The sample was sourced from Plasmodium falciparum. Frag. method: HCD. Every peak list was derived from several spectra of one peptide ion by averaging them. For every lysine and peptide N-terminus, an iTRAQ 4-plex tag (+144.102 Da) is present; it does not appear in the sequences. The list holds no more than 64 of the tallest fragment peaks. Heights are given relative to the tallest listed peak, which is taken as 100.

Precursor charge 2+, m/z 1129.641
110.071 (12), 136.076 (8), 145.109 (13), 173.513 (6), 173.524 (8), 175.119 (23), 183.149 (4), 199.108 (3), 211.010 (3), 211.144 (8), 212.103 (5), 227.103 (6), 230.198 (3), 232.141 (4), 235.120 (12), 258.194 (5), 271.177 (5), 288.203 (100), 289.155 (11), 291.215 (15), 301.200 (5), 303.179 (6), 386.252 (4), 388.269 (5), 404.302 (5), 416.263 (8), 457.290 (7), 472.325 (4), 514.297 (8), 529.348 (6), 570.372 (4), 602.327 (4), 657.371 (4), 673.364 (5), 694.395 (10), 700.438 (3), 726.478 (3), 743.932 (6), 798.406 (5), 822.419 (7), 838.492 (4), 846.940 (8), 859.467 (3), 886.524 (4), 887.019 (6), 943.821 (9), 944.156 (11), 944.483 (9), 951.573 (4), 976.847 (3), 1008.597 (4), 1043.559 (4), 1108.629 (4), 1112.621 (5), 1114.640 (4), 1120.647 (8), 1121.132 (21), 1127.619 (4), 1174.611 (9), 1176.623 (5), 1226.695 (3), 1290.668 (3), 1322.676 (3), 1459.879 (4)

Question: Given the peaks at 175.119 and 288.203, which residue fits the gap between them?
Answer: The residue mass of leucine or isoleucine (L/I) is 113.084, which matches the gap of 113.084.

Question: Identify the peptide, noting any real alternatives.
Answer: LQALRELYQQVVAQADLR
Reliability: 99%

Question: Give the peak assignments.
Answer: 136.076 = imm(Y), 145.109 = cleaved tag, 175.119 = y1, 230.198 = a1, 258.194 = b1, 271.177 = y2-NH3, 288.203 = y2, 386.252 = b2, 457.290 = b3, 570.372 = b4, 602.327 = y5, 673.364 = y6, 694.395 = b10²⁺, 726.478 = b5, 743.932 = b11²⁺, 838.492 = b6-NH3, 951.573 = b7-NH3, 1114.640 = b8-NH3, 1120.647 = precursor-H2O²⁺, 1121.132 = precursor-NH3²⁺, 1127.619 = y10

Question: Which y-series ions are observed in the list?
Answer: y1, y2, y5, y6 and y10.